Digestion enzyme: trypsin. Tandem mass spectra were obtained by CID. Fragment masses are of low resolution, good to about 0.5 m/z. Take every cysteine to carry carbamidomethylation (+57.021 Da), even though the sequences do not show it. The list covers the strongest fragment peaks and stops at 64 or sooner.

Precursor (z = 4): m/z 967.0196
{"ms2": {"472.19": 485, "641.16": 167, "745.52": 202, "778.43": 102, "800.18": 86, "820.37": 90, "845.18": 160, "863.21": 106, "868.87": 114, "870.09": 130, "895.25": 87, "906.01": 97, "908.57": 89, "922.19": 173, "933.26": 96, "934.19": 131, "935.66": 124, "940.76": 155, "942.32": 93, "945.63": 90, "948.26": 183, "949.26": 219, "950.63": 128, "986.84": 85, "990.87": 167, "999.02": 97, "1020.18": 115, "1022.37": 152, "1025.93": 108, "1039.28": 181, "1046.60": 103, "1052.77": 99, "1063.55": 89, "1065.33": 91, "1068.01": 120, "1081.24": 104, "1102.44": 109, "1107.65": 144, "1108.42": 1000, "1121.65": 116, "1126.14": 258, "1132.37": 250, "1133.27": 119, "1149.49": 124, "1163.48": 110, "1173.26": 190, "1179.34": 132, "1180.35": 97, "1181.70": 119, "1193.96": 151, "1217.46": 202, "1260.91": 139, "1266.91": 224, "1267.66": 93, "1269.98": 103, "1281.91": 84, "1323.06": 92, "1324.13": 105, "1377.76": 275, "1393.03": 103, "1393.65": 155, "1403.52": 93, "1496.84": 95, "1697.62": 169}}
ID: TSAAPGGVPLQPQDLEFTKLPNGLVIASLENYAPLSR via the M+1 peak - 45%; or TSAAPGGVPLQPQDLEFTKLPN[Deamidated]GLVIASLENYAPLSR - 10%
Neutral mass: 3864.049 Da (M+1 peak)
Peak assignments, taking the likeliest candidate: y4 = 472.19 | y7 +NYA = 820.37 | y8 +E = 949.26 | y10 +SL = 1149.49 | y30+++ = 1108.42 | b8 = 641.16 | b20++ = 1025.93 | b26++ = 1323.06 | y10-NH3 = 1132.37 | y10-NH3 isotope = 1133.27